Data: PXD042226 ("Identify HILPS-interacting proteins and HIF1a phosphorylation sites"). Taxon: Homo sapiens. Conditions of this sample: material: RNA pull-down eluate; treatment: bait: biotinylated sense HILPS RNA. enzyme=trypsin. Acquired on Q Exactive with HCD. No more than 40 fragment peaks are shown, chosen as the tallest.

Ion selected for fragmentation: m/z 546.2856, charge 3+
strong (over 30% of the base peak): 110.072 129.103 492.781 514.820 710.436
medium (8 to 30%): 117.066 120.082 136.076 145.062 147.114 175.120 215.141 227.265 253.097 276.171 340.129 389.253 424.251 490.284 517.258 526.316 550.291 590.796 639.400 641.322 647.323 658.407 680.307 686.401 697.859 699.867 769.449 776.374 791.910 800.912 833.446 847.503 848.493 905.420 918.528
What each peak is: 175.12 (y1), 776.37 (y6), 905.42 (y7), 517.26 (y8 2+), 590.80 (y9 2+), 641.32 (y10 2+), 697.86 (y11 2+), 215.14 (a2), 340.13 (int. HSD), 110.07 (imm H), 120.08 (imm F), 136.08 (imm Y)
Assignment: EILTFKEHSDYVR
Conf.: confident, 99%
Runners-up: none
Mods: none; Chemical formula: C74H113N19O23; Calculated mass: 1635.8257 Da; Share of listed intensity explained: 31%; Backbone bonds with an ion: 7 of 12; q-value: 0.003; Order not fixed by the main ion series: E1-I2, H8-V12